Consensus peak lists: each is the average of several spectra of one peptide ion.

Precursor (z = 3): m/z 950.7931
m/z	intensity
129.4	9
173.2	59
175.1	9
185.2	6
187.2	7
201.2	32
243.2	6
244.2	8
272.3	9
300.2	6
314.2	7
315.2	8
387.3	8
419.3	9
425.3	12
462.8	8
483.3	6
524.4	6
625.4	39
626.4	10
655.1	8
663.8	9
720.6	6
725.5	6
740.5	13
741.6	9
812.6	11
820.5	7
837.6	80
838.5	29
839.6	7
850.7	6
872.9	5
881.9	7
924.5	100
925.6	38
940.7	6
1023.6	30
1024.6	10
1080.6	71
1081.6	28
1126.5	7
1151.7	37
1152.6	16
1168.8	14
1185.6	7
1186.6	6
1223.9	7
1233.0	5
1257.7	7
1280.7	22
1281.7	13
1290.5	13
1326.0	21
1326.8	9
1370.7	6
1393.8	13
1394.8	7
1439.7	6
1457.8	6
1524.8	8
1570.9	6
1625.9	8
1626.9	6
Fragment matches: {"y1 +R": 175.1, "y3 +SY": 425.3, "y4 +V": 524.4, "y5 +T": 625.4, "y6 +D": 740.5, "y7 +P": 837.6, "y7²⁺": 419.3, "y8 +S": 924.5, "y8²⁺": 462.8, "y9 +V": 1023.6, "y10 +G": 1080.6, "y11 +A": 1151.7, "y12 +E": 1280.7, "y13 +L": 1393.8, "y14 +M": 1524.8, "y15 +T": 1625.9, "y16²⁺ +H": 881.9, "y21²⁺": 1168.8, "y22²⁺ +Q": 1233.0, "y23²⁺ +D": 1290.5, "y24²⁺ +A": 1326.0, "b2 +SL": 201.2, "b3 +A": 272.3, "b4 +D": 387.3, "b13": 1457.8, "b14 +L": 1570.9, "b15²⁺ +E": 850.7, "y7-NH3": 820.5, "b12-H2O²⁺": 655.1, "b13-H2O": 1439.7, "b13-H2O²⁺": 720.6, "a2": 173.2, "a3": 244.2, "y18³⁺ or b12²⁺": 663.8, "y5 M+1": 626.4, "y7 M+1": 838.5, "y8 M+1": 925.6, "y9 M+1": 1024.6, "y10 M+1": 1081.6, "y11 M+1": 1152.6, "y12 M+1": 1281.7, "y13 M+1": 1394.8, "y15 M+1": 1626.9}
Hits:
1. SLADQSEMLLHTMLEAGVSPDTVSYR (99%)
Elemental formula: C121H196N32O43S2; Calculated monoisotopic mass: 2849.3575 Da; Intensity explained: 85%

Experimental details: The sample derives from Zea mays. The data were collected using HCD fragmentation. Low-resolution MS/MS; allow 0.5 m/z on fragment masses.